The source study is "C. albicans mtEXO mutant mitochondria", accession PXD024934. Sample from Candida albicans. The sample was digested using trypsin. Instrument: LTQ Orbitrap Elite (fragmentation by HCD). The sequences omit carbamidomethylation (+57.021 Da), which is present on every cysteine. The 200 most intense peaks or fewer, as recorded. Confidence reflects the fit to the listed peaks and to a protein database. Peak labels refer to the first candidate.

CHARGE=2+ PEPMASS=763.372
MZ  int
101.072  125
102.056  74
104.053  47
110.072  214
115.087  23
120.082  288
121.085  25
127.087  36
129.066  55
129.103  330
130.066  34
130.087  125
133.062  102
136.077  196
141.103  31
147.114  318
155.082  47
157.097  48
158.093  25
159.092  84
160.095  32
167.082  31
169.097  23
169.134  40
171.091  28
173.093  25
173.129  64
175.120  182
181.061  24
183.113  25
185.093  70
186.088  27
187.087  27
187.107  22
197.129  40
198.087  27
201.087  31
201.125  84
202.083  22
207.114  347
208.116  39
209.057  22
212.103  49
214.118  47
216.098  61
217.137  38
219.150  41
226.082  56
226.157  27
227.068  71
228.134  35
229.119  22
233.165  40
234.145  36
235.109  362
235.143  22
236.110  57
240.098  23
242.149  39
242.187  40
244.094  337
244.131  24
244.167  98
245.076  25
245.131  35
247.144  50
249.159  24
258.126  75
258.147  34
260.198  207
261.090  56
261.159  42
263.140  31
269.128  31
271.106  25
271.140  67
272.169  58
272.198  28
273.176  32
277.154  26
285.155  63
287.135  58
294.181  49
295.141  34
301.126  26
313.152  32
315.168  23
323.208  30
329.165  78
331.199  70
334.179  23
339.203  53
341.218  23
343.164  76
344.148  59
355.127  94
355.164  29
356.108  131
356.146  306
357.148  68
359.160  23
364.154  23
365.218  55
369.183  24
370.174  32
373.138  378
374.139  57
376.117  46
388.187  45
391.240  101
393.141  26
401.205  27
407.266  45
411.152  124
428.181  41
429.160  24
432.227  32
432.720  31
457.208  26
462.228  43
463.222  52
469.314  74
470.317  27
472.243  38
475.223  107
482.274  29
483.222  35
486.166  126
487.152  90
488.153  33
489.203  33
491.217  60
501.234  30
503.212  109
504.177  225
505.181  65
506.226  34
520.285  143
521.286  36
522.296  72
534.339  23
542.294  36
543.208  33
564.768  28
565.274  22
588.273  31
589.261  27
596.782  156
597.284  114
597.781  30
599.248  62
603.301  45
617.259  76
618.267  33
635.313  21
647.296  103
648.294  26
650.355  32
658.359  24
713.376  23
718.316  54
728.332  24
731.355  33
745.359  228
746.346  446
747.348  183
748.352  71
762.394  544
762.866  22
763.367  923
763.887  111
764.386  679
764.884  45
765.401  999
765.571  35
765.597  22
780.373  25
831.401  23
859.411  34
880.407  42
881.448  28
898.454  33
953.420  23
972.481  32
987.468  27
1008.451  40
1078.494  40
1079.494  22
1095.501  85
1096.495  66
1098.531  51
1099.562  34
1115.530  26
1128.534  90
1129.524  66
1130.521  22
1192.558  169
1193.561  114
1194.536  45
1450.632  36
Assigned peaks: 763.37 [p 2+] | 235.11 [b2] | 207.11 [a2] | 129.10 [y1-H2O] | 147.11 [y1] | 120.08 [F immonium] | 1192.56 [y11] | 596.78 [y11 2+] | 101.07 [Q immonium] | 130.09 [y1-NH3] | 597.28 [y11 2+ isotope] | 1193.56 [y11 isotope] | 244.17 [y2] | 1095.50 [y10] | 331.20 [y3] | 1096.50 [y10 isotope] | 236.11 [b2 isotope] | 880.41 [y8] | 208.12 [a2 isotope] | 650.36 [y6] | 588.27 [y11-NH3 2+] | 597.78 [y11 2+ 2nd isotope] | 226.16 [y2-H2O] | 121.09 [F immonium isotope] | 334.18 [b3]
Peptide call: SFVPSQDDTFASPK - fairly confident, 90%
Chemical formula: C68H100N16O24
Monoisotopic mass: 1524.7096 Da
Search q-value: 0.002
Protein: Carboxylic ester hydrolase (CAALFM_C203140CA, A0A1D8PGT1)
Measured neutral mass: 1524.729 Da